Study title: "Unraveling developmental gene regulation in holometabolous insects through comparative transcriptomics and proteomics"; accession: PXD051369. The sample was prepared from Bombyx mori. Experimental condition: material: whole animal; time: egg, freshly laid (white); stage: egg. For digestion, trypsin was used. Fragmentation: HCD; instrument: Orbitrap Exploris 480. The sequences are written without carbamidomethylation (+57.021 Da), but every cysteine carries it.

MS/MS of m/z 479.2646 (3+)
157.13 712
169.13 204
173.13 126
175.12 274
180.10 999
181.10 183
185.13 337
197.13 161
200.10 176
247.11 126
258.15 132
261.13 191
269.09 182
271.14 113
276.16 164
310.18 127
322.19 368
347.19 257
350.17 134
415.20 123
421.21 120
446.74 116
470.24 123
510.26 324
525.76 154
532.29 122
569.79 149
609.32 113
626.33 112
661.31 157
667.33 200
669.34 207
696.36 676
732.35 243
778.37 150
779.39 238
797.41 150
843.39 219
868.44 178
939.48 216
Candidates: {"ALLAQAAQHQTQR": "secure, 99%"}
Molecular formula: C60H102N22O19 | Precursor error: +2.0 ppm | Share of listed intensity explained: 33% | Bond coverage: 7 of 12 | Source protein: CTLH domain-containing protein (A0A8R2QW85) | Protein positions: 200-212 | Protein's organism: Bombyx mori | Neutral mass: 1434.772 Da | Order not fixed by the main ion series: A1-L2, A4-Q5, H9-Q12
Fragment assignments: 175.12: y1, 669.34: y5, 797.41: y6, 868.44: y7, 939.48: y8, 470.24: y8^2, 569.79: y10^2, 626.33: y11^2, 185.13: b2, 779.39: y6-18, 525.76: y9-17^2, 157.13: a2, 271.14: AQA internal
Apparently also in the isolation window: LM[+15.9949]SVYAEK [z=2] - 261.13: b2, 276.16: y2, 347.19: y3, 510.26: y4, 609.32: y5, 696.36: y6, 843.39: y7